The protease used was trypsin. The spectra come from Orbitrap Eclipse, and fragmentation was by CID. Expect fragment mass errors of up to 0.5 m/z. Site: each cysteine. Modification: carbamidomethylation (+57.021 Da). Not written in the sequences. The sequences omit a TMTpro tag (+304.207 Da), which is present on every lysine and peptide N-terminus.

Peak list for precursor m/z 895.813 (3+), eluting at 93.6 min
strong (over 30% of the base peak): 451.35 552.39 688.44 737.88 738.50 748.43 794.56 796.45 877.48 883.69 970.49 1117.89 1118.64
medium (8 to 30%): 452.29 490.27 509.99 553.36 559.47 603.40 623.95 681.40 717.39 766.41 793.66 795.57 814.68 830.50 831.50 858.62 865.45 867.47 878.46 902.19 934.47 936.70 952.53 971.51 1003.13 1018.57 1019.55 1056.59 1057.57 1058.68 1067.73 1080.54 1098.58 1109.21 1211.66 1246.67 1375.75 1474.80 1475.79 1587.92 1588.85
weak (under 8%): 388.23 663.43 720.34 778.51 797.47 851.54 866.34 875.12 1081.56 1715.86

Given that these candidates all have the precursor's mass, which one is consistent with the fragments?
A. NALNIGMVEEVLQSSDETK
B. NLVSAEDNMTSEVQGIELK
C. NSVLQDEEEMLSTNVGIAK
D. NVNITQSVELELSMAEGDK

Option A, NALNIGMVEEVLQSSDETK. Number of matched b and y ions: 20 for A, 1 for B, 2 for C and 1 for D.

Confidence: almost certain, 99%
Labelled peaks: {"737.88": "b11++", "794.56": "b12++", "1117.89": "b18++", "688.44": "b10++", "451.35": "y1", "970.49": "y6", "552.39": "y2", "796.45": "y4", "1067.73": "b17++", "830.50": "b5", "1474.80": "b11", "1018.57": "b7", "559.47": "b8++", "623.95": "b9++", "1587.92": "b12", "936.70": "b15-H2O++", "1109.21": "b18-H2O++", "681.40": "y3", "490.27": "b2", "952.53": "y6-H2O", "1098.58": "y7", "971.51": "y6 iso1", "902.19": "b14++", "717.39": "b4", "1058.68": "b17-H2O++", "1375.75": "b10", "865.45": "y5-H2O", "858.62": "b13++", "831.50": "b5 iso1", "1246.67": "b9", "1475.79": "b11 iso1", "1588.85": "b12 iso1", "603.40": "b3", "1003.13": "b16++", "1019.55": "b7 iso1", "1211.66": "y8", "1080.54": "y7-H2O", "509.99": "b7++", "553.36": "y2 iso1", "452.29": "y1 iso1", "797.47": "y4 iso1", "866.34": "y5-H2O iso1", "778.51": "y4-H2O", "1715.86": "b13", "663.43": "y3-H2O", "720.34": "y10++"}